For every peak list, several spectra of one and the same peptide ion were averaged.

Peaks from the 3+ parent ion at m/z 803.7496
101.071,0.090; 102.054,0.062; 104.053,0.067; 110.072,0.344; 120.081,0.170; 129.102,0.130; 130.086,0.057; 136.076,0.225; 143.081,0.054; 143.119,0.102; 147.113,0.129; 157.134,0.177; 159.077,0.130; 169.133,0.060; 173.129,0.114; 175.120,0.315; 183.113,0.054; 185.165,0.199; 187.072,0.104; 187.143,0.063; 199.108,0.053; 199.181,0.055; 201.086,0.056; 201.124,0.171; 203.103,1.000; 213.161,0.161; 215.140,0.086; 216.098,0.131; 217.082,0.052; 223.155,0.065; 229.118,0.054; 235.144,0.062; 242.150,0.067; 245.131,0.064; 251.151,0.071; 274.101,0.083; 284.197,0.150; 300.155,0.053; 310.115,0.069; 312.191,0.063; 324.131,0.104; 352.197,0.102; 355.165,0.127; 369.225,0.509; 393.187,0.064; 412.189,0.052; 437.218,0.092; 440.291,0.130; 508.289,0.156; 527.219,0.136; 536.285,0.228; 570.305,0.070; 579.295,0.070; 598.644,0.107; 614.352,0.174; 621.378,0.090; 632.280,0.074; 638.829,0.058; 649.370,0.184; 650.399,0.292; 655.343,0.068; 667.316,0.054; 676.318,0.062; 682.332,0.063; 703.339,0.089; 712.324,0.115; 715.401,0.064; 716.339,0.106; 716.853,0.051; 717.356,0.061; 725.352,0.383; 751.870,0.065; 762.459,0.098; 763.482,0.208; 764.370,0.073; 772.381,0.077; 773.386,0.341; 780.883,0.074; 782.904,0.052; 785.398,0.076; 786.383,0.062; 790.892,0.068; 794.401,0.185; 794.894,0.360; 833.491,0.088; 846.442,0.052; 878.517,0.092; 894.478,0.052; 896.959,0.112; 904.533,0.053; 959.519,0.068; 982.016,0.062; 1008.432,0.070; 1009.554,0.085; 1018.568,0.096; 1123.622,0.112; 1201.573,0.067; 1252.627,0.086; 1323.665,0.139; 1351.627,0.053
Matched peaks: 104.05 is imm. M | 110.07 is imm. H | 185.17 is a_2 | 203.10 is y_2 | 213.16 is b_2 | 242.15 is internal LAG | 284.20 is b_3 | 310.12 is internal GHD | 324.13 is internal ADH | 437.22 is internal ADHL | 508.29 is a_5 | 536.29 is b_5 | 621.38 is a_6 | 649.37 is b_6 | 762.46 is b_7 | 833.49 is b_8 | 896.96 is b_18(2+) | 904.53 is b_9 | 982.02 is b_20(2+) | 1018.57 is b_10
Top hit: LVADHLIAANLAGHDSHGIGMIPS
How sure: 90%
Modifications: none | Formula: C105H169N31O32S | Calculated monoisotopic mass: 2408.2271 Da | Matched intensity: 28% | Bonds covered: 11 of 23 | From protein: Hydroxycarboxylate dehydrogenase B (hcxB, P30178) | Protein positions: 32-55

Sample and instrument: Taxonomy: Escherichia coli. Ions fragmented via HCD.